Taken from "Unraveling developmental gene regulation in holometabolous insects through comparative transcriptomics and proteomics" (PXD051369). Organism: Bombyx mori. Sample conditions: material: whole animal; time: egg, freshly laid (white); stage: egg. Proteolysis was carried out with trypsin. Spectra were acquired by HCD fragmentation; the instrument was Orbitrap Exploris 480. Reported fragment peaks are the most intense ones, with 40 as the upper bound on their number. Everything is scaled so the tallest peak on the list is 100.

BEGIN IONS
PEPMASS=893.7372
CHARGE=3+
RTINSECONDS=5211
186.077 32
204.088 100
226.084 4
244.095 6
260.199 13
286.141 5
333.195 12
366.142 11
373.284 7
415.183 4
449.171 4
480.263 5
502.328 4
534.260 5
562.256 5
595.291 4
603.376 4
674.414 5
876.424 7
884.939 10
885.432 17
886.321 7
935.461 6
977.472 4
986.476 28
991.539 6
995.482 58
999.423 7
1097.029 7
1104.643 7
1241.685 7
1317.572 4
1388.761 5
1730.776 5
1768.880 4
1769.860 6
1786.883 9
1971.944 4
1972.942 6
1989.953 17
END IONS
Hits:
1. ENNEDFHLNATELLK, glycosylated (about 892 Da of glycan, composition uncertain) (probable, 90%)
Assignments:
260.199: y2
373.284: y3
502.328: y4
603.376: y5
674.414: y6
244.095: b2
999.423: b8
226.084: b2-H2O
186.077: oxonium HexNAc-H2O
204.088: oxonium HexNAc
366.142: oxonium HexHexNAc
995.482: Y1(2+)
1097.029: Y2(2+)
1786.883: Y0
1989.953: Y1